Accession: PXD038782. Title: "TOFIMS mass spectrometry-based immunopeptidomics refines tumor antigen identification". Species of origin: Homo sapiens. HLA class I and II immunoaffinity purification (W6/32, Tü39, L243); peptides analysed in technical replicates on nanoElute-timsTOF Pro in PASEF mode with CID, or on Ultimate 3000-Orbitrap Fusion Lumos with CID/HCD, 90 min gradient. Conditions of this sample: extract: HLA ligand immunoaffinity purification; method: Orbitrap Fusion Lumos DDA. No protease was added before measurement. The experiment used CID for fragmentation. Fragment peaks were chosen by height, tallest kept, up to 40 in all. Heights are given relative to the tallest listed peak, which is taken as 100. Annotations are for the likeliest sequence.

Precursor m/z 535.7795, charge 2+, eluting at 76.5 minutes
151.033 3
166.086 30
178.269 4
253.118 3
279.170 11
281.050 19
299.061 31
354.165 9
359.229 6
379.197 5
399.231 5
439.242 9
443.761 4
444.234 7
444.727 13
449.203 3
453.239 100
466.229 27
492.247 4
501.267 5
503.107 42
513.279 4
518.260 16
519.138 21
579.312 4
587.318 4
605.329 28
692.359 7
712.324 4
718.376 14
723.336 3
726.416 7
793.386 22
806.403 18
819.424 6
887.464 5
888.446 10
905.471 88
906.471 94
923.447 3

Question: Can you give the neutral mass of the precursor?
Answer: In daltons, 1069.544, from (m/z − 1.00728) × 2.

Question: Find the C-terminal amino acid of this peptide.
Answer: Phenylalanine, F.

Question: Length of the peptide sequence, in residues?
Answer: Peptide length = 9 residues.

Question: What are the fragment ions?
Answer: y1 = 166.086, y3 = 379.197, y4-NH3 = 449.203, y4 = 466.229, b4 = 492.247, y5 = 579.312, b5-H2O = 587.318, b5 = 605.329, b6 = 692.359, b7 = 806.403, b8-H2O = 887.464, b8-NH3 = 888.446, b8 = 905.471, b8 isotope = 906.471

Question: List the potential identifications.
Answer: QYSIISNVF [99%]

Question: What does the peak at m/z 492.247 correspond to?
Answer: m/z 492.247 is labelled b4, which refers to the first 4 residues (QYSI), charge 1+.

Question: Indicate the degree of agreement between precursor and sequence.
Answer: The calculated value is m/z 535.7795, and the resulting error is 0.0 ppm.

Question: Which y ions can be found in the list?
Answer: y1, y3, y4 and y5.

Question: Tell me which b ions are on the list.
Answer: b4, b5, b6, b7 and b8.